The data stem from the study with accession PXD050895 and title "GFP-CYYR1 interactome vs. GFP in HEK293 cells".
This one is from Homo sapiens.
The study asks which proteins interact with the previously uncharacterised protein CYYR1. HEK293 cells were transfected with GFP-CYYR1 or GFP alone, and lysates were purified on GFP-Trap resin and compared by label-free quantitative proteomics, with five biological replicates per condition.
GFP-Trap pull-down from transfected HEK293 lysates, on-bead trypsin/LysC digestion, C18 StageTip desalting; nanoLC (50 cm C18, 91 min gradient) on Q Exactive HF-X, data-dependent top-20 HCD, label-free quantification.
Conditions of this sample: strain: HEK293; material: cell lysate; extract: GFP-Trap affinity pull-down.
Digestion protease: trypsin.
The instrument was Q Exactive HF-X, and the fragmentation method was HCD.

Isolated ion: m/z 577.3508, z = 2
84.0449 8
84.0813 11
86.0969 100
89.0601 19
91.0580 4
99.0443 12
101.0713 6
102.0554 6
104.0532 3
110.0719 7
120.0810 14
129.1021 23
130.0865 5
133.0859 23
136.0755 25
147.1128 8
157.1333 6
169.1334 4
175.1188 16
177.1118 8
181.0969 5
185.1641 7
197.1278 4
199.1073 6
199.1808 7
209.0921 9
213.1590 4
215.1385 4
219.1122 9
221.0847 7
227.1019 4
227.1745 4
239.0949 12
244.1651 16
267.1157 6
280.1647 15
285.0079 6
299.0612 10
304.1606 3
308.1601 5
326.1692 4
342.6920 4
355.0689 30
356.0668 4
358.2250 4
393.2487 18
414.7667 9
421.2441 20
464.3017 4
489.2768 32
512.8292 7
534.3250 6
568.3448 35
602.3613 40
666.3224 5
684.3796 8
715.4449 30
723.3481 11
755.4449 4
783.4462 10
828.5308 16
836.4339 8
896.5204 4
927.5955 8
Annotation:
y1	175.1188
y2	304.1606
y4	489.2768
y5	602.3613
y6	715.4449
y6²⁺	358.2250
y7	828.5308
y7²⁺	414.7667
y8	927.5955
y8²⁺	464.3017
y9²⁺	512.8292
b2	227.1019
b3	326.1692
b2-H2O	209.0921
b3-H2O	308.1601
b4-H2O	421.2441
b5-H2O	534.3250
a1	102.0554
a2	199.1073
precursor-H2O²⁺	568.3448
PV-CO internal	169.1334
VL-CO internal	185.1641
PV internal	197.1278
LL-CO internal	199.1808
VL internal	213.1590
LL internal	227.1745
imm. E-H2O	84.0449
imm. K-NH3	84.0813
imm. L/I	86.0969
Candidate: EPVLLLGKER (confidence 0.99)
Mods: none | Matched intensity: 54% | Backbone bonds with an ion: 8 of 9 | Protein match: Small ribosomal subunit protein uS9 (RPS16, P62249) | Protein's organism: Homo sapiens | Measured neutral mass: 1152.687 Da | Termini: one end was not made by the enzyme | Residues whose order the peaks leave open: G7-K8